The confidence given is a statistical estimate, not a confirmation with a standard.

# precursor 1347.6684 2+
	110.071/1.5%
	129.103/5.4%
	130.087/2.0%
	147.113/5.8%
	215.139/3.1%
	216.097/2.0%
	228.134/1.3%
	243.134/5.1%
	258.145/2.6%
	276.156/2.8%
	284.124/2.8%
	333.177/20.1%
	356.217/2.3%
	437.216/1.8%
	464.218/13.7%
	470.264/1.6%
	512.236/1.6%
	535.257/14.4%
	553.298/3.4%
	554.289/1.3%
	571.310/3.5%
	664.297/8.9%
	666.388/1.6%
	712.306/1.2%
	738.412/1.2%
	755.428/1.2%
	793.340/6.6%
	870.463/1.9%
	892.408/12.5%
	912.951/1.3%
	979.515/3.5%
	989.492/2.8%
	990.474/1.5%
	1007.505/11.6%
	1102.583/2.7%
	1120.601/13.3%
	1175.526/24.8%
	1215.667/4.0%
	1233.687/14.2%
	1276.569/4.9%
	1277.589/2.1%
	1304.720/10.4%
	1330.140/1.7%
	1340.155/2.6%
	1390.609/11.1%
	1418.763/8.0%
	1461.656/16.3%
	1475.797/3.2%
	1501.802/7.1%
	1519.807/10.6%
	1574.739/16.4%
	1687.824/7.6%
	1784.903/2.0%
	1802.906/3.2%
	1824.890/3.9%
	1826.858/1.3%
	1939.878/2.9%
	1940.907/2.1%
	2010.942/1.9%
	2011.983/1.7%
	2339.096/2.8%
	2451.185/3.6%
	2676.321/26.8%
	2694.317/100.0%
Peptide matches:
- ELLNTLADHLLANTPADVEEAMGQ[Deamidated]K (99%)
Modified residues: deamidation on Q24
Theoretical neutral mass: 2693.3218 Da
Matched intensity: 88%
Backbone bonds with an ion: 21 of 24
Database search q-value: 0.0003
Precursor neutral mass: 2693.322 Da
Residues the ladder does not order: E1-L2, P15-D17
Explained peaks:
m/z 110.071: immonium H
m/z 129.103: y1-H2O
m/z 130.087: y1-NH3
m/z 147.113: y1
m/z 215.139: a2
m/z 216.097: NT internal
m/z 228.134: LN internal
m/z 243.134: b2
m/z 258.145: y2-H2O
m/z 276.156: y2
m/z 284.124: PAD internal
m/z 333.177: y3
m/z 356.217: b3
m/z 437.216: LADH internal
m/z 464.218: y4
m/z 470.264: b4
m/z 512.236: PADVE internal
m/z 535.257: y5
m/z 553.298: b5-H2O
m/z 554.289: b5-NH3
m/z 571.310: b5
m/z 664.297: y6
m/z 666.388: b6-H2O
m/z 738.412: b7-NH3
m/z 755.428: b7
m/z 793.340: y7
m/z 870.463: b8
m/z 892.408: y8
m/z 912.951: y17(2+)
m/z 979.515: a9
m/z 1007.505: b9
m/z 1102.583: b10-H2O
m/z 1120.601: b10
m/z 1175.526: y11
m/z 1215.667: b11-H2O
m/z 1233.687: b11
m/z 1276.569: y12
m/z 1304.720: b12
m/z 1390.609: y13
m/z 1418.763: b13
m/z 1461.656: y14
m/z 1501.802: b14-H2O
m/z 1519.807: b14
m/z 1574.739: y15
m/z 1687.824: y16
m/z 1784.903: b17-H2O
m/z 1824.890: y17
m/z 2010.942: y19
m/z 2339.096: y22
m/z 2694.317: precursor

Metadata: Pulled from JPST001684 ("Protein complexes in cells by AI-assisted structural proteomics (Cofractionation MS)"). Sample source (organism): Bacillus subtilis subsp. subtilis str. 168. The sample: strain: 168. The proteins were cleaved with trypsin. Mass spectrometer: Q Exactive.